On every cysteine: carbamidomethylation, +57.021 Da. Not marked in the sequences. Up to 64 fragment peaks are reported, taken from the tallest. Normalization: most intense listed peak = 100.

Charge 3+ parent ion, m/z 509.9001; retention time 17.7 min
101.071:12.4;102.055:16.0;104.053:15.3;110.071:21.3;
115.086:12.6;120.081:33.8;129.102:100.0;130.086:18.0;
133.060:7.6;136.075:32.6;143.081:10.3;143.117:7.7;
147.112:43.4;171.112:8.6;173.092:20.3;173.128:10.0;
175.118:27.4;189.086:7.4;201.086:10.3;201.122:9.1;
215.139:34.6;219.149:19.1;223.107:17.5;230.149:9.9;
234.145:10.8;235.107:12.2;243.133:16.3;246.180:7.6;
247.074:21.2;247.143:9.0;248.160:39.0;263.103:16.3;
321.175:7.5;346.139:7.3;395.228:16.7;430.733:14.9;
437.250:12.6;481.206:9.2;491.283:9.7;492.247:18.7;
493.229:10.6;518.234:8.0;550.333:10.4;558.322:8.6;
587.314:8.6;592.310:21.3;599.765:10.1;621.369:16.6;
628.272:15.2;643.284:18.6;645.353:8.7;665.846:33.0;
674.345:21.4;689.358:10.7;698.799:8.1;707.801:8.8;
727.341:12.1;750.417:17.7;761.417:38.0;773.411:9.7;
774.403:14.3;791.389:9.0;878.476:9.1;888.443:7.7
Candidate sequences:
1. IESYGNHVFCSSK | 99%
Modifications: only the fixed ones | Monoisotopic mass: 1526.6824 Da | Bonds covered: 10 of 12 | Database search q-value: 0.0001 | Residues the ladder does not order: G5-H7
Fragment assignments: 102.06: immonium E, 110.07: immonium H, 120.08: immonium F, 129.10: y1-H2O, 130.09: y1-NH3, 136.08: immonium Y, 147.11: y1, 215.14: a2, 234.15: y2, 243.13: b2, 321.18: y3, 481.21: y4, 493.23: b4, 518.23: y9(2+), 599.77: y10(2+), 628.27: y5, 643.28: y11(2+), 698.80: y12-H2O(2+), 707.80: y12(2+), 727.34: y6

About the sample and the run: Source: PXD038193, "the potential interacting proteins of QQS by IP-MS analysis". Species sampled: Arabidopsis thaliana. Protease used: trypsin. Precursors were fragmented using HCD; instrument: LTQ.